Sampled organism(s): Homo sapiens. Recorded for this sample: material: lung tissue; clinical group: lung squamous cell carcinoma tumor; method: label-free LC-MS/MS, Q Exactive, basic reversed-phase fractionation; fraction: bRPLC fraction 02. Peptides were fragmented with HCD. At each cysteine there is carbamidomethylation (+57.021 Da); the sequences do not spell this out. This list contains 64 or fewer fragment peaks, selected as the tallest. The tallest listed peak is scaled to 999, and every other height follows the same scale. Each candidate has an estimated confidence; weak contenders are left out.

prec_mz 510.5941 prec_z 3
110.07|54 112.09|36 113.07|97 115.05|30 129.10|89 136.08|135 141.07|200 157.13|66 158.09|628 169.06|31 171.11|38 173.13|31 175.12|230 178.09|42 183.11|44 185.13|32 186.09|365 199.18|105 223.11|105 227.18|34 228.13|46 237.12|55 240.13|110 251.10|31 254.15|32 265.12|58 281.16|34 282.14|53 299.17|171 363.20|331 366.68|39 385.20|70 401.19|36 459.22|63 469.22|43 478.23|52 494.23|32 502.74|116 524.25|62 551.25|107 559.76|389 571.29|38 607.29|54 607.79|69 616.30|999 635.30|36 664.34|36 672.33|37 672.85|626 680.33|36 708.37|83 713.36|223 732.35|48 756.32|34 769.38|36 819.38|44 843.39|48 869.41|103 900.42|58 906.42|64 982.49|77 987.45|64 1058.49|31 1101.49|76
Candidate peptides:
1. NAIINSGPREDSTR (99%)
Mods: none | Share of listed intensity explained: 69% | Bonds covered: 9 of 13 | Protein match: Small ribosomal subunit protein uS7 (RPS5, P46782) | Protein positions: 114-127
What each peak is: R-NH3 immonium = 112.09, int. AI-CO = 157.13, a_2 = 158.09, b_2-NH3 = 169.06, y_1 = 175.12, int. AI = 185.13, b_2 = 186.09, int. II-CO = 199.18, int. II = 227.18, int. IN = 228.13, b_3-H2O = 281.16, b_3-NH3 = 282.14, b_3 = 299.17, y_3 = 363.20, y_8²⁺ = 459.22, y_4 = 478.23, y_9-NH3²⁺ = 494.23, y_9²⁺ = 502.74, y_10-NH3²⁺ = 551.25, y_10²⁺ = 559.76, y_11-NH3²⁺ = 607.79, y_11²⁺ = 616.30, y_12-NH3²⁺ = 664.34, y_12²⁺ = 672.85, y_13²⁺ = 708.37, y_7-NH3 = 843.39, y_8-NH3 = 900.42, y_9-NH3 = 987.45, y_10-NH3 = 1101.49